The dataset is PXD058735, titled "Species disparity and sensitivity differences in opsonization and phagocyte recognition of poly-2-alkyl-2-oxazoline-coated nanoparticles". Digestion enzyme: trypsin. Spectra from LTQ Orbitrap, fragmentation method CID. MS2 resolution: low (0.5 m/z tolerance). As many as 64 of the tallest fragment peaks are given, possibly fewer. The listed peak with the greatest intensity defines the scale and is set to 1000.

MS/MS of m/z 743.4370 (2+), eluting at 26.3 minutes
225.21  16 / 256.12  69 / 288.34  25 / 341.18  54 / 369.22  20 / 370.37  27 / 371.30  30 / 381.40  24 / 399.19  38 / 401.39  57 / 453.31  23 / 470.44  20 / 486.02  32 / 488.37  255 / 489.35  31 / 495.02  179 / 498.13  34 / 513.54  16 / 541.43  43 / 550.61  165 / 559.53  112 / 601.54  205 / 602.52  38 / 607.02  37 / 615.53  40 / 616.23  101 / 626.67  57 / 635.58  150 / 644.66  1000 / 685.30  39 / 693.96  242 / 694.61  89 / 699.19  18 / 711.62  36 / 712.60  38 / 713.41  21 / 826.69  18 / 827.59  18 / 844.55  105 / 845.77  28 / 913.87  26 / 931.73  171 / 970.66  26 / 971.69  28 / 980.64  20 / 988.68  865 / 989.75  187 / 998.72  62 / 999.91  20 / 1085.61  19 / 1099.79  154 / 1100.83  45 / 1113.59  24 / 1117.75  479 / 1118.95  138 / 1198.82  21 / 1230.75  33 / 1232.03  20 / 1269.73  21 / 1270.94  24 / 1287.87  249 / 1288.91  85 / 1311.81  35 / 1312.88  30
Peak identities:
644.66	y12(2+)
988.68	y9
1117.75	y10
488.37	y4
1287.87	y12
693.96	y13(2+)
601.54	y5
989.75	y9 M+1
495.02	y9(2+)
931.73	y8
550.61	y10-H2O(2+)
1099.79	y10-H2O
635.58	y12-H2O(2+)
1118.95	y10 M+1
559.53	y10(2+)
844.55	y7
616.23	y11(2+)
1288.91	y12 M+1
998.72	b10
401.39	y3
1100.83	y10-H2O M+1
602.52	y5 M+1
712.60	y6-NH3
711.62	y6-H2O
1311.81	b13
1230.75	y11
489.35	y4 M+1
1312.88	b13 M+1
971.69	y9-NH3
288.34	y2
1198.82	b12
1269.73	y12-H2O
713.41	y6-NH3 M+1
980.64	b10-H2O
369.22	b4
999.91	b10 M+1
1085.61	b11
826.69	y7-H2O
Suggested sequence: VVGLEGSDKLSILR
Chance of being right: 0.99
Competing matches: none in contention
Modifications: none
Calculated mass: 1484.8562 Da
Precursor mass error: +2.2 ppm
Intensity explained: 86%
Bond coverage: 12 of 13
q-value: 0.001
Neutral mass: 1484.859 Da
Order not shown by the fragments: D8-K9